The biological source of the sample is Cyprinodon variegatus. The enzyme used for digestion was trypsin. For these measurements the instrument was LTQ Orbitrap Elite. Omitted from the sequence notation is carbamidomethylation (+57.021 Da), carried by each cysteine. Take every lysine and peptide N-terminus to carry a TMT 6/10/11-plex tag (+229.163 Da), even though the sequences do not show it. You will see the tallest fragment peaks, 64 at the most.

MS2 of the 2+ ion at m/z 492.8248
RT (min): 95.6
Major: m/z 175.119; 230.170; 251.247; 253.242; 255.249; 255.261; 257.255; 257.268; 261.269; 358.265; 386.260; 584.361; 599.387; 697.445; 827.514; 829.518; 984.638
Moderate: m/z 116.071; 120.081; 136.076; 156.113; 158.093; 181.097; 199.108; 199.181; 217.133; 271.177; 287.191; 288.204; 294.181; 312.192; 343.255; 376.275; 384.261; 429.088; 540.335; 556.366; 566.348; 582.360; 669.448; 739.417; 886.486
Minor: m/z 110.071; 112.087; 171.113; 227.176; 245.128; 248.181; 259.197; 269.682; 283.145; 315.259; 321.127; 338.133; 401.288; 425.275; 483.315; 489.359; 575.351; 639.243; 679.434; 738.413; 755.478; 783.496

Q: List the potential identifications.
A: GVPTLLR (0.99)

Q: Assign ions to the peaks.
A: 112.087 = Imm-R-NH3, 158.093 = y1-NH3, 175.119 = y1, 230.170 = whole tag, 259.197 = a1, 271.177 = y2-NH3, 287.191 = b1, 288.204 = y2, 294.181 = int. PTL-H2O, 312.192 = int. PTL, 358.265 = a2, 384.261 = y3-NH3, 386.260 = b2, 401.288 = y3, 425.275 = int. PTLL, 483.315 = b3, 556.366 = a4, 566.348 = b4-H2O, 582.360 = y5-NH3, 584.361 = b4, 599.387 = y5, 669.448 = a5, 679.434 = b5-H2O, 697.445 = b5, 984.638 = p

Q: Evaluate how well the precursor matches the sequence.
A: Taking 492.8238 as the calculated m/z, the error equals +2.0 ppm.

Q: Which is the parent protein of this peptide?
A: Thioredoxin domain-containing protein 17 (A0A3Q2EDQ0), residues 92 to 98.

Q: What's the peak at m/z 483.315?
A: m/z 483.315, ion b3, the first 3 residues (GVP), charge 1+.

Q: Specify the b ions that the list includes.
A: b1, b2, b3, b4 and b5.